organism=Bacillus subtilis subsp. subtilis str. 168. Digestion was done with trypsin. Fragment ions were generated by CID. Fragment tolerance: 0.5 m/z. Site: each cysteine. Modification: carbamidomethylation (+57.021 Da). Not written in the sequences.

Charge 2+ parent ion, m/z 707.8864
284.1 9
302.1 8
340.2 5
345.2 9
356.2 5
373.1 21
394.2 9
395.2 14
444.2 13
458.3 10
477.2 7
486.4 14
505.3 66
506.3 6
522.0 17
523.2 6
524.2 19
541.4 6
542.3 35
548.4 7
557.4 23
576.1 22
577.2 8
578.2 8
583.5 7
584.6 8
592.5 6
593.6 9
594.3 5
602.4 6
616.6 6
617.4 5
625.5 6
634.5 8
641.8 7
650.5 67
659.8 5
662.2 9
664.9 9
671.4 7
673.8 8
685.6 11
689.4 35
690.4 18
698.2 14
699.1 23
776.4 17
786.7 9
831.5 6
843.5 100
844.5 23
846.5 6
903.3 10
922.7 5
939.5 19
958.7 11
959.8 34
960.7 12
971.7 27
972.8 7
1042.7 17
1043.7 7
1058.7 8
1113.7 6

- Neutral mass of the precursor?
  1413.758 Da, i.e. (m/z − 1.00728) × 2.

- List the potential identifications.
  DWAAKGTNLLGIR (99%)

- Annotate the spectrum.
  843.5 y8, 650.5 y12 2+, 971.7 y9, 557.4 y11 2+, 699.1 prec-H2O 2+, 373.1 b3, 939.5 b9-H2O, 522.0 y10 2+, 1042.7 y10, 486.4 y9 2+, 444.2 b4, 685.6 y6, 458.3 y4, 345.2 y3 or a3, 786.7 y7, 284.1 b2-H2O, 302.1 b2, 972.8 y9 isotope, 1043.7 y10 isotope, 1113.7 y11

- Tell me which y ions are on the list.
  y4, y6, y7, y8, y9, y10, y11 and y12.